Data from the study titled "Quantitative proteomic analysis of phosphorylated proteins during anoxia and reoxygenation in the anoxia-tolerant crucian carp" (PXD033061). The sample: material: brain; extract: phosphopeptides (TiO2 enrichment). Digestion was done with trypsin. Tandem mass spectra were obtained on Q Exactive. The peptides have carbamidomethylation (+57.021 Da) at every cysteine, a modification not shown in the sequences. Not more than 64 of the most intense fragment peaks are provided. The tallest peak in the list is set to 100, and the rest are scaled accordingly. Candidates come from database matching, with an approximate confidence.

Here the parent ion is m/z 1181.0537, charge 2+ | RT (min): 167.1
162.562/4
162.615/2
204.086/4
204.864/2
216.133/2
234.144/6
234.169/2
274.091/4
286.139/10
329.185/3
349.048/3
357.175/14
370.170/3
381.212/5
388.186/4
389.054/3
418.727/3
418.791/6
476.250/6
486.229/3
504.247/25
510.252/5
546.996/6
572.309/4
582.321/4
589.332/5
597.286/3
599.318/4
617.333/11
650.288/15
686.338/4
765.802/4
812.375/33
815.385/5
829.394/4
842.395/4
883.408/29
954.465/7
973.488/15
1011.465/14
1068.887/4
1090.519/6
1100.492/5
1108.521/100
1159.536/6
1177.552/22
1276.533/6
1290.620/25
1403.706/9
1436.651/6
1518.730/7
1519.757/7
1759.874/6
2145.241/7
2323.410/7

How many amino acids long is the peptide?
Length: 23 residues.

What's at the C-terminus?
That is lysine (K).

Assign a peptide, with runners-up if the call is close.
1. GDLAFLQDLLS(+79.97)PGAAGGTSEFSK (almost certain)

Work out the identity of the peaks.
216.133 (y2-H2O), 234.144 (y2), 286.139 (b3), 357.175 (b4), 381.212 (y3), 476.250 (a5), 486.229 (b5-H2O), 504.247 (b5), 510.252 (y4), 589.332 (a6), 597.286 (y5), 599.318 (b6-H2O), 617.333 (b6), 812.375 (y8), 842.395 (b8-H2O), 883.408 (y9), 954.465 (y10), 973.488 (b9), 1011.465 (y11), 1090.519 (y12-H2O), 1108.521 (y12), 1177.552 (y13-H3PO4), 1290.620 (y14-H3PO4), 1403.706 (y15-H3PO4), 1518.730 (y16-H3PO4), 1759.874 (y18-H3PO4)

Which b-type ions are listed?
b3, b4, b5, b6 and b9.

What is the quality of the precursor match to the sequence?
Compared with the calculated m/z (1181.0541), the error amounts to -0.4 ppm.

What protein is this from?
Islet cell autoantigen 1-like protein isoform X1 (LOC113093319, A0A6P6P1P6, Carassius auratus), residues 436 to 458 (not unique: other genes encoding it, 1).

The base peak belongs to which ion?
m/z 1108.521, ion y12, the last 12 residues (PGAAGGTSEFSK), charge 1+.